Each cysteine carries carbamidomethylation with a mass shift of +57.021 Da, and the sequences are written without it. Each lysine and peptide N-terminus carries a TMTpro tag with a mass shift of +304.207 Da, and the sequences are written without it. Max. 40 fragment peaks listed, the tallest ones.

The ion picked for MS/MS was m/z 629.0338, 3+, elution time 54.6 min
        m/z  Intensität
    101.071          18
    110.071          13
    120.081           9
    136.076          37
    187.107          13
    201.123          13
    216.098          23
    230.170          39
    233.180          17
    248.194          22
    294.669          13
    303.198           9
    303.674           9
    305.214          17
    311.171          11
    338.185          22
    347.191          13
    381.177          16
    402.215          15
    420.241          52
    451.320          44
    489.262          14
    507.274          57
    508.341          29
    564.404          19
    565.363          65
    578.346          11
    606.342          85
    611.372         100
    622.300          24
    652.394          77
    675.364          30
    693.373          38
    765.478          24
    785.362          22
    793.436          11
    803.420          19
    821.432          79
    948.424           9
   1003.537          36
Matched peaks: 451.320 = y1 +K; 508.341 = y2 +G; 565.363 = y3 +G; 652.394 = y4 +S; 765.478 = y5 +L; 420.241 = b1 +N[+0.9840]; 507.274 = b2 +S; 606.342 = b3 +V; 693.373 = b4 +S; 821.432 = b5 +Q; 489.262 = b2-H2O; 675.364 = b4-H2O; 803.420 = b5-H2O; 1003.537 = b7-H2O; 578.346 = a3; 793.436 = a5; 187.107 = internal SV; 201.123 = internal IS; 216.098 = internal SQ; 101.071 = immonium Q; 305.214 = whole tag
Sequence: N[+0.9840]SVSQISVLSGGK (99%)
Mods: deamidation on N1
Elemental formula: C69[13C]14H143N17[15N]4O27
Theoretical neutral mass: 1884.0813 Da
Share of listed intensity explained: 64%
Protein match: Actin-related protein 2/3 complex subunit 1B (ARPC1B, O15143)
Taxon: Homo sapiens
Neutral mass: 1884.080 Da
Order taken from the database: I6-V8

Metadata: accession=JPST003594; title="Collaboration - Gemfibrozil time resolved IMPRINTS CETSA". Sample origin: Homo sapiens. Experimental condition: strain: PC3; fraction: 12. Digestion was done with trypsin. Data were collected with HCD fragmentation on Q Exactive.